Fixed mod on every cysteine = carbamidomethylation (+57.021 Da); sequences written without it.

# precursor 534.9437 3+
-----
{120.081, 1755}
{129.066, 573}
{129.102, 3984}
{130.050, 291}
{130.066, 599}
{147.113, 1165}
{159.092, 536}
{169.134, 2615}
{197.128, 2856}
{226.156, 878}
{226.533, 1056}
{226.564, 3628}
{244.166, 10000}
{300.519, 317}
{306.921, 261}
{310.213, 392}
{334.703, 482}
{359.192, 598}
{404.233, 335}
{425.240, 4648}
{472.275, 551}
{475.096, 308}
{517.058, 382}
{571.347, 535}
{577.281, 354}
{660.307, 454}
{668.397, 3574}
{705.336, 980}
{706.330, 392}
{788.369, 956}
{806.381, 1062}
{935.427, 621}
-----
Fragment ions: 120.081 = Imm-F, 129.066 = b2, 129.102 = y1-H2O, 147.113 = y1, 159.092 = Imm-W, 169.134 = PV-CO internal, 197.128 = PV internal, 226.156 = y2-H2O, 244.166 = y2, 310.213 = PVI internal, 334.703 = y6²⁺, 359.192 = y3, 404.233 = b4, 425.240 = PVID internal, 472.275 = y4, 571.347 = y5, 577.281 = FKWD internal, 668.397 = y6, 705.336 = b6, 788.369 = b7-H2O, 806.381 = b7, 935.427 = b8
Peptide candidates:
#1 AGFKWDTEPVIDPK [99%]
PTMs: none
Theoretical neutral mass: 1601.8090 Da
Error: +0.2 ppm
Share of listed intensity explained: 84%
Source protein: ABC-type dipeptide transport system, periplasmic component (Ferpe_1462, H9UDD8)
Measured neutral mass: 1601.809 Da

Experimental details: The sample is from Fervidobacterium pennivorans DSM 9078. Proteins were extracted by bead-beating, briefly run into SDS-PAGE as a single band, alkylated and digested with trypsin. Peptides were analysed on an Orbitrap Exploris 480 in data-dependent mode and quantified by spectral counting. The sample: strain: DSM 9078; genome: CP003260. Peptides were produced with trypsin as the protease. The spectra were recorded on Orbitrap Exploris 480.